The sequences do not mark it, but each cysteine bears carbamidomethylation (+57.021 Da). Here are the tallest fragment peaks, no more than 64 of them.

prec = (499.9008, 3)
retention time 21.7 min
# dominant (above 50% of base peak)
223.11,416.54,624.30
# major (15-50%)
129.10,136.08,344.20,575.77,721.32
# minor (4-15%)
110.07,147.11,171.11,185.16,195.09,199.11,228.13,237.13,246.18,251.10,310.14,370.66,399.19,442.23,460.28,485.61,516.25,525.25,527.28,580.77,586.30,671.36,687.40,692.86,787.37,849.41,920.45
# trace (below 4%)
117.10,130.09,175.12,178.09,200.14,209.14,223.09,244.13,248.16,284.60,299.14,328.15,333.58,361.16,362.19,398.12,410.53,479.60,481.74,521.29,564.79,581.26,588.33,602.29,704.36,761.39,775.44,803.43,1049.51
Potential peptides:
  SYPTEAKPSECTK 99%
Modified residues: only the fixed ones
Chemical formula: C63H100N16O24S
Error: -0.8 ppm
Matched intensity: 68%
Bond coverage: 8 of 12
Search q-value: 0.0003
Species: Homo sapiens
Neutral mass: 1496.681 Da
Matched peaks:
y1 147.11
y2 248.16
y6 721.32
y6²⁺ 361.16
y7 849.41
y8 920.45
y9 1049.51
y9²⁺ 525.25
y10²⁺ 575.77
y11²⁺ 624.30
y11³⁺ 416.54
b2 251.10
y1-H2O 129.10
y1-NH3 130.09
y9-H2O²⁺ 516.25
a2 223.11
internal PT-CO 171.11
internal PT 199.11
internal AK 200.14
internal PTE-H2O 310.14
internal PTE 328.15
internal PTEA 399.19
internal KPSE 442.23
internal PTEAK 527.28
immonium Y 136.08

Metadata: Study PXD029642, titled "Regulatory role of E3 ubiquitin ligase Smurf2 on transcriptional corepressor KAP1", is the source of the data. Species sampled: Homo sapiens. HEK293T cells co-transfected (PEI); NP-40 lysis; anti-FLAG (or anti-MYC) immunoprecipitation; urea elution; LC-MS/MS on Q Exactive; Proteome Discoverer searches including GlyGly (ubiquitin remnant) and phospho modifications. Experimental condition: strain: HEK293T; material: cells; genotype: FLAG-KAP1 overexpression. Peptides were produced with trypsin as the protease. MS instrument: Q Exactive | fragmentation: HCD.